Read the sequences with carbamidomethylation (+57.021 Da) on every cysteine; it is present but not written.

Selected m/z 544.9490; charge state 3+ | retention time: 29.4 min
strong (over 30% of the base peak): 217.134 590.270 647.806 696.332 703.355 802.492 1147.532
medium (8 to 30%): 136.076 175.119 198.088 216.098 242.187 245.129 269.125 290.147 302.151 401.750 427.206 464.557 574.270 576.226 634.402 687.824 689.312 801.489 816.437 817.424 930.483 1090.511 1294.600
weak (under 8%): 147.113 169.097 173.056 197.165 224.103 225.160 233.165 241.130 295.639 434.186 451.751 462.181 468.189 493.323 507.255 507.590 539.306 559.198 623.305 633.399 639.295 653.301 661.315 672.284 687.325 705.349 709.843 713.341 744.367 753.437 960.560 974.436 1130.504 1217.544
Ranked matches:
* LKPFGCNLLYHDR (very high, 99%)
Modified residues: only the fixed ones | Calculated monoisotopic mass: 1631.8242 Da | Mass error: +0.6 ppm | Explained intensity: 71% | Bonds covered: 12 of 12 | Order taken from the database: none
Explained peaks:
- 136.076: Imm-Y
- 175.119: y1
- 217.134: internal PF-CO
- 225.160: b2-NH3
- 242.187: b2
- 245.129: internal PF
- 290.147: y2
- 295.639: y4++
- 302.151: internal PFG
- 427.206: y3
- 462.181: internal PFGC
- 464.557: y11+++
- 507.255: y12+++
- 507.590: y12+++ M+1
- 574.270: y9++
- 576.226: internal PFGCN
- 590.270: y4
- 639.295: y10-NH3++
- 647.806: y10++
- 687.325: y11-H2O++
- 687.824: y11-NH3++
- 689.312: internal PFGCNL
- 696.332: y11++
- 703.355: b6
- 816.437: y6
- 930.483: b8
- 1090.511: y8
- 1130.504: y9-NH3
- 1147.532: y9
- 1294.600: y10

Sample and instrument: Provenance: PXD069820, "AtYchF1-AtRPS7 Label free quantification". Organism of origin: Arabidopsis thaliana. Digestion: trypsin. Spectra were acquired by HCD fragmentation; the instrument was Orbitrap Fusion Lumos.